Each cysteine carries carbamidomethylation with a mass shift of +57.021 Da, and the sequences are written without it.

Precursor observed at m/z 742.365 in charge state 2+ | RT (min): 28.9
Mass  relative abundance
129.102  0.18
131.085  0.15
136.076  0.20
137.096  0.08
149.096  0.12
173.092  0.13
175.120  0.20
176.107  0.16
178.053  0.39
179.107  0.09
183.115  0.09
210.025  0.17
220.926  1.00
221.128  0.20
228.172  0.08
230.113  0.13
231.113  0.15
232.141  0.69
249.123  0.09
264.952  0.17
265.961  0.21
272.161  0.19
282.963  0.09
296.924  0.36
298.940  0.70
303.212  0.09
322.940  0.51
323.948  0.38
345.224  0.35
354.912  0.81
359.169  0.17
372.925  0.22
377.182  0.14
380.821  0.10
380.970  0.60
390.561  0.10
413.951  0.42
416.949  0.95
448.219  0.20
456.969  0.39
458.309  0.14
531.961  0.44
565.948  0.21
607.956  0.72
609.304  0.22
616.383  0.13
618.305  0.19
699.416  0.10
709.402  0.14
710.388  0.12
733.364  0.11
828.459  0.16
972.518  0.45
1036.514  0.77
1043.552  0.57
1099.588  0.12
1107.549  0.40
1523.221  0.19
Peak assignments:
ion	m/z
y1	175.120
a2	221.128
b2-H2O	231.113
y2	232.141
b2	249.123
internal SAL	272.161
y3	345.224
b3-H2O	359.169
b3	377.182
b4	448.219
y4	458.309
y12-H2O++	609.304
y6	616.383
y12++	618.305
y7-CH4SO	699.416
prec-H2O++	733.364
y8-CH4SO	828.459
y10-CH4SO	972.518
y10	1036.514
y11-CH4SO	1043.552
y11	1107.549
Possible sequences: {"FTQAGSEM[Oxidation]SALLGR": "99%"}
PTMs: oxidation on M8; Formula: C62H102N18O22S; Calculated monoisotopic mass: 1482.7137 Da; Matched intensity: 34%; Backbone bonds with an ion: 8 of 13; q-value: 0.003; Source protein: ATP synthase F(1) complex catalytic subunit beta, mitochondrial (atp5f1b, Q55CS9); Species: Dictyostelium discoideum; Neutral mass: 1482.715 Da

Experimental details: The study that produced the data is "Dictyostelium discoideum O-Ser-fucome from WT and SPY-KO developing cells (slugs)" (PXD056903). In terms of species, the sample is from Dictyostelium discoideum. O-fucosylated proteins of Dictyostelium discoideum slugs were captured by immunoprecipitation with anti-O-Ser-fucose antibodies. Wild-type AX3 was compared with a spy knockout lacking the O-fucosyltransferase, using three biological replicates with three technical replicates each. Sample details: strain: AX3; genotype: wild type; treatment: immunoprecipitation with anti-O-Ser-fucose antibody; extract: anti-FOS immunoprecipitate. The protein sample was treated with trypsin for digestion. MS2 spectra: HCD, acquired on Q Exactive Plus.